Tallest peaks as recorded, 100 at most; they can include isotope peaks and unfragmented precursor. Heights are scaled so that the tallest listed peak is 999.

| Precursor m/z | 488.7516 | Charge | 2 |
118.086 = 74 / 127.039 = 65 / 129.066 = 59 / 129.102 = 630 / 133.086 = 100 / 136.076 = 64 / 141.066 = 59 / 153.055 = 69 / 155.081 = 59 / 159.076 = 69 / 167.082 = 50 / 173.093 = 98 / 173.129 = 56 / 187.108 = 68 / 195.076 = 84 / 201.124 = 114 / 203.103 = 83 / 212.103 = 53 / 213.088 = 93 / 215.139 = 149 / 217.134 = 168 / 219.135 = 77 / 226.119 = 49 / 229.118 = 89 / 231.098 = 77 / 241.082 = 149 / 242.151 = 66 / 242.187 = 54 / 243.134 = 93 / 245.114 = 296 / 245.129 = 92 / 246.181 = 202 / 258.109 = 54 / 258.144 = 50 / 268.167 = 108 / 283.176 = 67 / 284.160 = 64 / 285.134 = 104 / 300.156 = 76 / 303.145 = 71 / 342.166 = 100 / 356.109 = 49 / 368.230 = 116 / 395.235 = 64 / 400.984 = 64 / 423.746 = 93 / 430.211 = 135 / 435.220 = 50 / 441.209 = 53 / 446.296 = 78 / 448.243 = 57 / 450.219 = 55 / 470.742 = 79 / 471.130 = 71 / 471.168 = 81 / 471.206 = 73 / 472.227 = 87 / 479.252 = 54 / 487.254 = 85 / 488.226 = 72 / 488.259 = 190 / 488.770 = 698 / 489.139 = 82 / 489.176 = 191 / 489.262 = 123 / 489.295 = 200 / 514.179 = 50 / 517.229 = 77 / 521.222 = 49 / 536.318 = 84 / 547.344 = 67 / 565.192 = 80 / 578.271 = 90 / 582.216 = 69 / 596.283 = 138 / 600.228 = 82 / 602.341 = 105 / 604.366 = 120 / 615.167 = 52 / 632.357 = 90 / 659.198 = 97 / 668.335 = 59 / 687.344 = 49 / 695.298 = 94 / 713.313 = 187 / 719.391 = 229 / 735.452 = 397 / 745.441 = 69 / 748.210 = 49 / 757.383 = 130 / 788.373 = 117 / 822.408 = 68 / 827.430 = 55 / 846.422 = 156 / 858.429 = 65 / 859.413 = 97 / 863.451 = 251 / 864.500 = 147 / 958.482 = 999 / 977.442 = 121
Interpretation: QEDGTSLKV (secure, 99%)
Backbone bonds with an ion: 6 of 8 | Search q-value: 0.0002 | From protein: Tyrosine-protein kinase Mer (MERTK, Q12866) | Precursor neutral mass: 975.489 Da
Annotation: y7 (719.391), y2 (246.181), b7-H2O (713.313), b2-NH3 (241.082), y4-NH3^2 (215.139), b8^2 (430.211), y6 (604.366), b8 (859.413), b6-H2O (600.228), y4 (446.296), y1 (118.086), y5 (547.344), b2 (258.109), b5-NH3 (514.179), b3-NH3 (356.109)

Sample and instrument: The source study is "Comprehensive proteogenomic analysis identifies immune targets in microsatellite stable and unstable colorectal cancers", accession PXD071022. Sampled organism(s): Homo sapiens. Experimental condition: material: primary tumor tissue (large intestine); clinical group: mucinous adenocarcinoma; extract: HLA class I peptides (W6/32 immunoprecipitation). These are peptides measured without any protease digest. Measured on Orbitrap Ascend.